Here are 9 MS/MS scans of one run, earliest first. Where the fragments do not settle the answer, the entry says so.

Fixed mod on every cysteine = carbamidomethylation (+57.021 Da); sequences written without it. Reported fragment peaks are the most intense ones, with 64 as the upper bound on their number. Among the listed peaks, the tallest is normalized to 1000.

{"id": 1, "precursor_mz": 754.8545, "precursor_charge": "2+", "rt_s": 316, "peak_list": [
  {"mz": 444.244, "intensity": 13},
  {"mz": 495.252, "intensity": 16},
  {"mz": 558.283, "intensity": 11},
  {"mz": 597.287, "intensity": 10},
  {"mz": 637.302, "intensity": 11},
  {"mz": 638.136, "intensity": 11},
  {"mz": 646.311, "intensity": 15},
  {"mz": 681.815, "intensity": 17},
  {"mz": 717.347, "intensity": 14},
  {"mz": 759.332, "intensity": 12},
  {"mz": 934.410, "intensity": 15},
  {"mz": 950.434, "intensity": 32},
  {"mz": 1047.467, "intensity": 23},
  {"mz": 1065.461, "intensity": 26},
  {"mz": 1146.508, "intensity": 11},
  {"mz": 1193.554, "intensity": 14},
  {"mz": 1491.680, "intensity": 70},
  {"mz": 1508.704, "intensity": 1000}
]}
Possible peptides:
1. DTVKDSASEKGDEK	0.90
Matched intensity: 89% | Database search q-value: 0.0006
Ions assigned: 950.434 = y9, 1065.461 = y10, 1193.554 = y11, 597.287 = y11^2+, 444.244 = b4, 646.311 = b6, 717.347 = b7, 681.815 = b13^2+, 558.283 = y5-H2O, 1047.467 = y10-H2O, 1508.704 = precursor

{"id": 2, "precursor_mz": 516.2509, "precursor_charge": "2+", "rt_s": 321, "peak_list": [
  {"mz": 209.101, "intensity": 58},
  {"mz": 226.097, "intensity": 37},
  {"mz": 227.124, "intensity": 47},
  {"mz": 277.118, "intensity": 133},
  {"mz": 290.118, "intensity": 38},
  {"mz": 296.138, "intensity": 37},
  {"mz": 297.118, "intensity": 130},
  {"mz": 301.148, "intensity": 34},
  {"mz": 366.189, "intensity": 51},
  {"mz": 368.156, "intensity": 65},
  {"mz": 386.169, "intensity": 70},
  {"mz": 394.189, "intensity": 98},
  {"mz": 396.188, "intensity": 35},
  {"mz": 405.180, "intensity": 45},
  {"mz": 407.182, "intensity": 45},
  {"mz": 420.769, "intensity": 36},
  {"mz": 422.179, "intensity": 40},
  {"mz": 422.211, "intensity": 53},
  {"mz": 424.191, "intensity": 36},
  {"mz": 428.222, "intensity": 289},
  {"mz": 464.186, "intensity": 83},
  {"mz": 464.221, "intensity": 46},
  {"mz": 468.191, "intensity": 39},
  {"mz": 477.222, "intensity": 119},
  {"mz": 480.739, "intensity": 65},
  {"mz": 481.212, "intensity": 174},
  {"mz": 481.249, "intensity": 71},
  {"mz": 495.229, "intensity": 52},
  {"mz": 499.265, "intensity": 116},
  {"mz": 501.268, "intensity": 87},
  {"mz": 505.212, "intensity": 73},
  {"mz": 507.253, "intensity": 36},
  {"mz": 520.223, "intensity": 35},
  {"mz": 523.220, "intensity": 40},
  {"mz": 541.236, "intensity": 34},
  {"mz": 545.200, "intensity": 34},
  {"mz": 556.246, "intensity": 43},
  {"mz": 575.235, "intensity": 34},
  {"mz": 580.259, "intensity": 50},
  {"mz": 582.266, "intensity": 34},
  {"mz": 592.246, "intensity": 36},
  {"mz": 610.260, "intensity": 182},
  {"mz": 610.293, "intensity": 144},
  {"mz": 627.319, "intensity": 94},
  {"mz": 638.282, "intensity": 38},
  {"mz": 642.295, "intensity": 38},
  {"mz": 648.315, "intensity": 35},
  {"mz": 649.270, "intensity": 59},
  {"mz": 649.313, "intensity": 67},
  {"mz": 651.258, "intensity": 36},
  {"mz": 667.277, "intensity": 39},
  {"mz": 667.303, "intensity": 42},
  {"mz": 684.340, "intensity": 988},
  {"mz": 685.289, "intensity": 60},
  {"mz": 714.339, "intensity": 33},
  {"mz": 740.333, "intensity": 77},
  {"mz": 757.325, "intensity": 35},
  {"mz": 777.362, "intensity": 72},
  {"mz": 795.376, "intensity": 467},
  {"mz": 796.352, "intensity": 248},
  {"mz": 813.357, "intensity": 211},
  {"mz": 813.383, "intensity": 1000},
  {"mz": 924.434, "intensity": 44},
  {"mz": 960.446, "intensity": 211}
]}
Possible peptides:
1. AFEGQAHSGK	0.99
Matched intensity: 60% | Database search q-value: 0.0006
Ions assigned: 428.222 = y4, 499.265 = y5, 627.319 = y6, 684.340 = y7, 813.383 = y8, 960.446 = y9, 480.739 = y9^2+, 405.180 = b4, 481.249 = y5-H2O, 610.293 = y6-NH3, 667.303 = y7-NH3, 795.376 = y8-H2O, 796.352 = y8-NH3, 507.253 = precursor-H2O^2+, 209.101 = int(AH), 277.118 = int(FE), 386.169 = int(EGQA), 424.191 = int(QAHS)

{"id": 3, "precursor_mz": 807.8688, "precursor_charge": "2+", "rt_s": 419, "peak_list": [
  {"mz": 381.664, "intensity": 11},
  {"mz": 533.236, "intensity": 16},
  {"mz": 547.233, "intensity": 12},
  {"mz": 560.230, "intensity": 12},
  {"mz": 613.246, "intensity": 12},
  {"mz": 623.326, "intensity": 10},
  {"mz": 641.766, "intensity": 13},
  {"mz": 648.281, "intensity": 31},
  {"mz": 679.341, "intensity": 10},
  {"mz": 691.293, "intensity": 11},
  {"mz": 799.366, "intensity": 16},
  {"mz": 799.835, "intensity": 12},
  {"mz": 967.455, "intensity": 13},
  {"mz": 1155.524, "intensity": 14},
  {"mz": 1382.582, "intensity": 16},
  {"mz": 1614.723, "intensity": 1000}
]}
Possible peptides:
1. KDTDSTGSGSGASMVSK	0.90
Matched intensity: 91% | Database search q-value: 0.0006
Ions assigned: 679.341 = y7, 967.455 = y11, 1155.524 = y13, 547.233 = b5, 648.281 = b6, 641.766 = b14^2+, 691.293 = b15^2+, 1614.723 = precursor

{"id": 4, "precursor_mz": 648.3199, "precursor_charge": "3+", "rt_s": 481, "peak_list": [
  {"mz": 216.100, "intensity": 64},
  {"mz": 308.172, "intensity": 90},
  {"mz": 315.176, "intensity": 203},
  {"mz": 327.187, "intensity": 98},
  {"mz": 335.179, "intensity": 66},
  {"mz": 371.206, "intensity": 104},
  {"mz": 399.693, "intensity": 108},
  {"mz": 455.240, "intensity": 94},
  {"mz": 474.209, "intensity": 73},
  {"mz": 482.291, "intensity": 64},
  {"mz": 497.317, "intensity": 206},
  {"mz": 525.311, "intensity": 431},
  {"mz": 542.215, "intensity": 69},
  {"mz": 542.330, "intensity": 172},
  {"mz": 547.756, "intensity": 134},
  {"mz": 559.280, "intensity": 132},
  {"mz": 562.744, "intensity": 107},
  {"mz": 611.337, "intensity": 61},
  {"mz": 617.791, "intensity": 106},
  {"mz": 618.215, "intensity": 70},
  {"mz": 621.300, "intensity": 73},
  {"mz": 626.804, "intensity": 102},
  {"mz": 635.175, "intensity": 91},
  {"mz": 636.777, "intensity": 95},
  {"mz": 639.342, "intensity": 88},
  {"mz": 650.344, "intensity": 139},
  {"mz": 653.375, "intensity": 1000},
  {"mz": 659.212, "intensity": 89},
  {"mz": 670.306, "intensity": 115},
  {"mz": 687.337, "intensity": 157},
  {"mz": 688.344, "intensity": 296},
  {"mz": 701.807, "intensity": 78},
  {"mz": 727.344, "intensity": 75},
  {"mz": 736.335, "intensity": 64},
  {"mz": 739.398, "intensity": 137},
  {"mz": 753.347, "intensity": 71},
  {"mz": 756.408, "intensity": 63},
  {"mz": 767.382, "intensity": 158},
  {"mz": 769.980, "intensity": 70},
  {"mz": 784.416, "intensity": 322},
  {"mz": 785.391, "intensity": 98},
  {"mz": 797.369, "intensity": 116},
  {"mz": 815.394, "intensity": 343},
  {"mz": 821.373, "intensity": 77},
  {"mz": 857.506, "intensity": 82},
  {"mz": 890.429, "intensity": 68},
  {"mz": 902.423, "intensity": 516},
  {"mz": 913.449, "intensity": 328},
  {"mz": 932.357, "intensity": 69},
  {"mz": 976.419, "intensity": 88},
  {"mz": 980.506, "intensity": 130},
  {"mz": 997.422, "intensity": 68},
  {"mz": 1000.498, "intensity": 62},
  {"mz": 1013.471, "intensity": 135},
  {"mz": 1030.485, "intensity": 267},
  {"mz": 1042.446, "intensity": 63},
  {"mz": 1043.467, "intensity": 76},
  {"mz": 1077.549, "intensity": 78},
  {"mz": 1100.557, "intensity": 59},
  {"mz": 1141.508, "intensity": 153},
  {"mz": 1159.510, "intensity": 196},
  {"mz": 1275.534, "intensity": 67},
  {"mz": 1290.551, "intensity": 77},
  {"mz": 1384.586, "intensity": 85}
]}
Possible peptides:
1. RGTPIQMEQSQQSTHSK	0.99
Matched intensity: 60% | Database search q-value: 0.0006
Ions assigned: 371.206 = y3, 559.280 = y5, 687.337 = y6, 815.394 = y7, 902.423 = y8, 1030.485 = y9, 1159.510 = y10, 1290.551 = y11, 315.176 = b3, 525.311 = b5, 653.375 = b6, 327.187 = b6^2+, 784.416 = b7, 913.449 = b8, 736.335 = b13^2+, 670.306 = y6-NH3, 797.369 = y7-H2O, 399.693 = y7-NH3^2+, 1013.471 = y9-NH3, 1141.508 = y10-H2O, 636.777 = y11-H2O^2+, 767.382 = b7-NH3, 727.344 = b13-H2O^2+, 497.317 = a5, 756.408 = a7

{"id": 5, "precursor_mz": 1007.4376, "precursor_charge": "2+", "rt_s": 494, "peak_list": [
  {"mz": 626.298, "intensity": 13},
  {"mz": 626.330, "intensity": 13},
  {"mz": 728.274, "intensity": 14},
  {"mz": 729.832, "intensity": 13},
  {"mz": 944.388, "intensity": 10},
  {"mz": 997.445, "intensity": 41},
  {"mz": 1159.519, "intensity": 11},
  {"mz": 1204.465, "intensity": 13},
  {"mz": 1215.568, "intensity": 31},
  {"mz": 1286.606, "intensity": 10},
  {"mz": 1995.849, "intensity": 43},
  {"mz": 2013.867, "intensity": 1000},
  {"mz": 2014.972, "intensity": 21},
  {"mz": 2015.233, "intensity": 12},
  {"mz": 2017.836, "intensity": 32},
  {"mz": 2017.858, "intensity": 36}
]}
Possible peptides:
1. SCSQAGHAGSSSSPSPGPPMK	0.60
Ions assigned: 626.330 = y6, 1215.568 = y13, 1286.606 = y14, 728.274 = b7, 1204.465 = b13, 2013.867 = precursor

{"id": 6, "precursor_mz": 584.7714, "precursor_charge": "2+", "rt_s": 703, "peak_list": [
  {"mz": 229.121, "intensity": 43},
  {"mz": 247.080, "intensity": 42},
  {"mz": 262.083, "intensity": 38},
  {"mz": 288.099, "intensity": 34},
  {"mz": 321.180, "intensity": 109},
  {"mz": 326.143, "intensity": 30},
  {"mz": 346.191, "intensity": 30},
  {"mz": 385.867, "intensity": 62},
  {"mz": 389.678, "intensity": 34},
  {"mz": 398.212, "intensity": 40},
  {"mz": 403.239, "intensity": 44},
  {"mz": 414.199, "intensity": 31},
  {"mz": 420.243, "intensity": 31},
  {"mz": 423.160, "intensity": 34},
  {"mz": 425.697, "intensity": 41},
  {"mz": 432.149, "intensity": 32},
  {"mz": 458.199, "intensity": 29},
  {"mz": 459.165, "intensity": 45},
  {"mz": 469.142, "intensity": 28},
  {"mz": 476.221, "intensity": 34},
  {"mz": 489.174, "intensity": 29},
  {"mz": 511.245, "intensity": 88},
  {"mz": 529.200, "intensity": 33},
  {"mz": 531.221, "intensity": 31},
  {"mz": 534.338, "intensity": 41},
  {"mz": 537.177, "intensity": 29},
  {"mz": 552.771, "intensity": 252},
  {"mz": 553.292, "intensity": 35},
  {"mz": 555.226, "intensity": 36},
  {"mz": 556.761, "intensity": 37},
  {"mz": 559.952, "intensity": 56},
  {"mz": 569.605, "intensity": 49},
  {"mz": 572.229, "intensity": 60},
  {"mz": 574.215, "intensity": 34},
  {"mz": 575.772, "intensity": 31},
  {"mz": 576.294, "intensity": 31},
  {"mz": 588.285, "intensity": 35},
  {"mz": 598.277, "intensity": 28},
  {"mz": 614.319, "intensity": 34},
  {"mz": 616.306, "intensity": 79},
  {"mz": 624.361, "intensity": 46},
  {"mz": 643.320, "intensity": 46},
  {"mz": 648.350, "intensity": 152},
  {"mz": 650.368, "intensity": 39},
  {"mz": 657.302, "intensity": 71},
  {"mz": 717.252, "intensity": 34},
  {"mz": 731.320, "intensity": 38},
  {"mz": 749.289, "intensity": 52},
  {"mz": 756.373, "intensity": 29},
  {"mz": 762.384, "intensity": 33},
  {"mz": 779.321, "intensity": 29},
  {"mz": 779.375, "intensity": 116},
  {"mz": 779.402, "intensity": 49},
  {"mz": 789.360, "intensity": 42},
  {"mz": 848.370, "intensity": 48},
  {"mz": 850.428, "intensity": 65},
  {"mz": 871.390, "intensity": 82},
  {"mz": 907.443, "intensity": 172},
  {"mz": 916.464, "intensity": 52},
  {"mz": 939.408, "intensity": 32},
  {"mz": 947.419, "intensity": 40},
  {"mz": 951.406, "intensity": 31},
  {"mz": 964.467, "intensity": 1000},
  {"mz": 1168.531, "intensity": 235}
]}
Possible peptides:
1. GM[Oxidation]GGAMDLVSSK	0.99
Matched intensity: 53% | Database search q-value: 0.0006
Ions assigned: 321.180 = y3, 420.243 = y4, 648.350 = y6, 779.402 = y7, 850.428 = y8, 907.443 = y9, 964.467 = y10, 262.083 = b3, 749.289 = b8, 848.370 = b9, 326.143 = b5-CH4SO, 871.390 = b10-CH4SO, 552.771 = precursor-CH4SO^2+, 575.772 = precursor-H2O^2+, 1168.531 = precursor

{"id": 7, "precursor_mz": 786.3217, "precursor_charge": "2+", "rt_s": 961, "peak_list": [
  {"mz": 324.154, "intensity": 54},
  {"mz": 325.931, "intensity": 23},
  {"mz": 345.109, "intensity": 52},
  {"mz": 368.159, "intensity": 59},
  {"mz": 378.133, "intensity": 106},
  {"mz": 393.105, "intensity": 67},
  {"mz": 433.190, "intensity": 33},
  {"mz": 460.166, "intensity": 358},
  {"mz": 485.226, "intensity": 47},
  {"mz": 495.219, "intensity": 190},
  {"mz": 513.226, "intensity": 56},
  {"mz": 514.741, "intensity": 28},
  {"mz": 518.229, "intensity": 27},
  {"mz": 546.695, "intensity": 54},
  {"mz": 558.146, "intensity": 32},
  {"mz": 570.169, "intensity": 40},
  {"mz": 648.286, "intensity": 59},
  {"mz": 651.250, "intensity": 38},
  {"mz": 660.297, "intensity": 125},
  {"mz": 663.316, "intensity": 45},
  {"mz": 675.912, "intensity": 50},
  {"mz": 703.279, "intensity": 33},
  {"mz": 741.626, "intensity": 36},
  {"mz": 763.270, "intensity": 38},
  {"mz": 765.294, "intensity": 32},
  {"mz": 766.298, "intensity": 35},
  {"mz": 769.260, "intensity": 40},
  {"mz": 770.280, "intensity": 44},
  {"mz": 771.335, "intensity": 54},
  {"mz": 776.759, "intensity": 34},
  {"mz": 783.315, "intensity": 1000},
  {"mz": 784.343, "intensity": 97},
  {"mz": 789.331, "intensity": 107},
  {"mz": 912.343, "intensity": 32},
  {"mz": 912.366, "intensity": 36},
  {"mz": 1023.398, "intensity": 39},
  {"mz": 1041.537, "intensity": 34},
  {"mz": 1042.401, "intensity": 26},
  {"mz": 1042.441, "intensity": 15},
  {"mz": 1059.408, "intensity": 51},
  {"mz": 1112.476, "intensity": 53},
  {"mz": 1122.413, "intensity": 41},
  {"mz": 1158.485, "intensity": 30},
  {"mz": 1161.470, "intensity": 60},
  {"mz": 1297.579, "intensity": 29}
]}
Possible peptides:
1. [Gln->pyro-Glu]-QGGTSVFEPPEPDDN	0.90
Matched intensity: 64% | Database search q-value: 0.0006
Ions assigned: 460.166 = y4, 783.315 = y7, 912.366 = y8, 1059.408 = y9, 1158.485 = y10, 513.226 = b6, 660.297 = b7, 789.331 = b8, 1112.476 = b11, 345.109 = y3-H2O, 765.294 = y7-H2O, 766.298 = y7-NH3, 1042.401 = y9-NH3, 495.219 = b6-H2O, 771.335 = b8-H2O, 324.154 = int(EPP)

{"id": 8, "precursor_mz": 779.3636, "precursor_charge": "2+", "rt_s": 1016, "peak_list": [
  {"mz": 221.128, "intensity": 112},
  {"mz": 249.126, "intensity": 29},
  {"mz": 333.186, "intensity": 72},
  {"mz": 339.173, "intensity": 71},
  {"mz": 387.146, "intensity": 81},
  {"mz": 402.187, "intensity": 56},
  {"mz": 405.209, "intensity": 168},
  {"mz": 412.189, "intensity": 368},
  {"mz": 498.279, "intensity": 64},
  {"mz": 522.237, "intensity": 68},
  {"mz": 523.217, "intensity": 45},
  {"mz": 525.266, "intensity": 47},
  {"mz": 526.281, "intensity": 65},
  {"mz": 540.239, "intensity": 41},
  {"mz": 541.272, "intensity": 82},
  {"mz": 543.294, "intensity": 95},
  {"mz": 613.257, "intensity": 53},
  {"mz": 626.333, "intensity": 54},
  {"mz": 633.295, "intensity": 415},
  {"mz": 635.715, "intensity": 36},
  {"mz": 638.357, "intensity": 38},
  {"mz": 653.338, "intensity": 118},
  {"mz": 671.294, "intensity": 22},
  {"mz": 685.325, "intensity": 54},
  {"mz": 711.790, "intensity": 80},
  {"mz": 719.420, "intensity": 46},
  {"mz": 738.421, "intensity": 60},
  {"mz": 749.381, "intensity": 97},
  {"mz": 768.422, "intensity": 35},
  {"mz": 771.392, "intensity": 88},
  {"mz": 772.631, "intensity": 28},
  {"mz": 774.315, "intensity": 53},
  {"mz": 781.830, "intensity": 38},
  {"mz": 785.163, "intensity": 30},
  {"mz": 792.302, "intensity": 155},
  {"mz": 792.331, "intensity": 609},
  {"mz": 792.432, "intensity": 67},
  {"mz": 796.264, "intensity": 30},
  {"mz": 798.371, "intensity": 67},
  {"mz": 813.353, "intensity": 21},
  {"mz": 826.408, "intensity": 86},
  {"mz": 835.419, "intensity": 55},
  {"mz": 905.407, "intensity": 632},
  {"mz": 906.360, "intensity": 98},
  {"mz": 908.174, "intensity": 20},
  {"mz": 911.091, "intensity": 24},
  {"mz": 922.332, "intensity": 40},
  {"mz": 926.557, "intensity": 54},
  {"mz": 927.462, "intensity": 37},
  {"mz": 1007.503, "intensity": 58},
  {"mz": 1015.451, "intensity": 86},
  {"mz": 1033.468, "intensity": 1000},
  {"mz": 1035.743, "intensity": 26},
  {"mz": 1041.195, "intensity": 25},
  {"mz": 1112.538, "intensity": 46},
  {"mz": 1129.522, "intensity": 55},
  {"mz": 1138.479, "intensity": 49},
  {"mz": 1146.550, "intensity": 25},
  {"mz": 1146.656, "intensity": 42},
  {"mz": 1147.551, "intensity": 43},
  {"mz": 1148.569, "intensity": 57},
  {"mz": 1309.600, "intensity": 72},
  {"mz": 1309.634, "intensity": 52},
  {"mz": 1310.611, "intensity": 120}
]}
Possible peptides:
1. TFYLQLCPSSDAR	0.90
Matched intensity: 50% | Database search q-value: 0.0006
Ions assigned: 792.331 = y7, 905.407 = y8, 1033.468 = y9, 1146.550 = y10, 1309.634 = y11, 249.126 = b2, 412.189 = b3, 525.266 = b4, 653.338 = b5, 774.315 = y7-H2O, 1015.451 = y9-H2O, 1129.522 = y10-NH3, 749.381 = b6-NH3, 221.128 = a2

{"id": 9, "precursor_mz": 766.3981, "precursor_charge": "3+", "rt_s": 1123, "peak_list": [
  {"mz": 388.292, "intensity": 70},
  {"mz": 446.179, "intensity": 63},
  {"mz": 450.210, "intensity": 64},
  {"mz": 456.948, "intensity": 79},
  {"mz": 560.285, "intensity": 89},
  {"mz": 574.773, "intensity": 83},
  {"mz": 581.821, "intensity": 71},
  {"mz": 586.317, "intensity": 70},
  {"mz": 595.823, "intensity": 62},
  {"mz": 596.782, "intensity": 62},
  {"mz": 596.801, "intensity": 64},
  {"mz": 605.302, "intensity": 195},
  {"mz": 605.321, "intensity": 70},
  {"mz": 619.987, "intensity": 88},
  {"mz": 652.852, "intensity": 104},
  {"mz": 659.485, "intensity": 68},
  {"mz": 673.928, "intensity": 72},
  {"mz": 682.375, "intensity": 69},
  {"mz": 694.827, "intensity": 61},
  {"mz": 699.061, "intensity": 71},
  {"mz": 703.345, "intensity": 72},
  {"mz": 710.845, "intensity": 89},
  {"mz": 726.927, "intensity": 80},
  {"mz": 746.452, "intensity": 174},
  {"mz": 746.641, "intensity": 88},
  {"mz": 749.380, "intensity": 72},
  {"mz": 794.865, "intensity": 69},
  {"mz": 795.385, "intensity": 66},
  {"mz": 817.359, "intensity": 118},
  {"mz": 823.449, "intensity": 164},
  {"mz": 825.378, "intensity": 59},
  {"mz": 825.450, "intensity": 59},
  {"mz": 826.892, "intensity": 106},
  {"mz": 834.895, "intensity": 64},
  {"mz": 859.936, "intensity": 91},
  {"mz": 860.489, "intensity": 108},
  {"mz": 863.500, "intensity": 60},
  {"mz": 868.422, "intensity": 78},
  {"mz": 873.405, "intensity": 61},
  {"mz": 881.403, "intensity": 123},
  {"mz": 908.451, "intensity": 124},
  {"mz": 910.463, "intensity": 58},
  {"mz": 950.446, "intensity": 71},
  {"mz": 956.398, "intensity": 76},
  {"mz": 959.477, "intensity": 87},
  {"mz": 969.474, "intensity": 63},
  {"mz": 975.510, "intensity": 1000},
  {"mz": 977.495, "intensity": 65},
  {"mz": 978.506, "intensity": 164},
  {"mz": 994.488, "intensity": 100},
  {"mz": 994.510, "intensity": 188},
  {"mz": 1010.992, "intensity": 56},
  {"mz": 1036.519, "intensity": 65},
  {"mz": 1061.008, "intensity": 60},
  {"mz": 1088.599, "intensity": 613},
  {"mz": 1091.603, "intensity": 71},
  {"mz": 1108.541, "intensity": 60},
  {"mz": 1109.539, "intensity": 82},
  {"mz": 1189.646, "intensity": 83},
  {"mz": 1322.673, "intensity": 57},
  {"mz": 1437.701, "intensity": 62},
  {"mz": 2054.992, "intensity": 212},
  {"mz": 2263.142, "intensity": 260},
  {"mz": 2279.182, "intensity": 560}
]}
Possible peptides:
1. [Gln->pyro-Glu]-QLEETKALQGQISSQQVAVEK	0.60
Ions assigned: 975.510 = y9, 1088.599 = y10, 605.302 = b11^2+, 1322.673 = b12, 596.801 = b11-NH3^2+, 652.852 = b12-H2O^2+, 868.422 = b16-NH3^2+

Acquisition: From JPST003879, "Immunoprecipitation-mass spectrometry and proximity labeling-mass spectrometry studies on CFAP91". Species of origin: Mus musculus. The study asks which proteins interact with or lie close to the radial spoke 3 protein CFAP91 in mouse testis and sperm. Testis lysates from wild-type mice and from Cfap91 knockout mice rescued with a CFAP91-BioID2-3xFLAG transgene were immunoprecipitated with anti-FLAG. Sperm from the same genotypes were biotin-labelled and streptavidin pull-downs were analysed by LC-MS/MS. Conditions of this sample: method: nanoLC-MS/MS, timsTOF Pro. The enzyme used for digestion was trypsin.